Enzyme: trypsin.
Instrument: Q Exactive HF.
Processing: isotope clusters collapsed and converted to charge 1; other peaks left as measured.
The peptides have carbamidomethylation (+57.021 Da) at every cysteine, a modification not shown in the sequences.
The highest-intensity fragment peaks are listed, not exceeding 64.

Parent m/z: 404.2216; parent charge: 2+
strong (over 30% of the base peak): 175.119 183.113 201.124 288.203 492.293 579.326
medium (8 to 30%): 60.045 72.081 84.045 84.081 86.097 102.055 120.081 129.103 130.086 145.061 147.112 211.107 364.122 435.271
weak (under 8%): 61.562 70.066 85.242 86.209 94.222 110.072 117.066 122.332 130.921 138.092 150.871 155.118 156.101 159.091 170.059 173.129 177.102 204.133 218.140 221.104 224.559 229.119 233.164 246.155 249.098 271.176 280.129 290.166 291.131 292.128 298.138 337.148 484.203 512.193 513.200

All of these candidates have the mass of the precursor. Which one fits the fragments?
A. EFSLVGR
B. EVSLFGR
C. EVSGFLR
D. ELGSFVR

C - EVSGFLR. Matched fragment ions of the b and y series: 1 for A, 5 for B, 7 for C and 1 for D.

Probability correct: 0.95
Matched peaks:
579.326	y5
201.124	a2
492.293	y4
175.119	y1
288.203	y2
120.081	imm F
72.081	imm V
435.271	y3
86.097	imm L/I
211.107	b2-H2O
60.045	imm S
145.061	int. SG
84.045	imm E-H2O
102.055	a1
292.128	int. SGF
298.138	b3-H2O
229.119	b2
271.176	y2-NH3
117.066	int. SG-CO
290.166	y5^2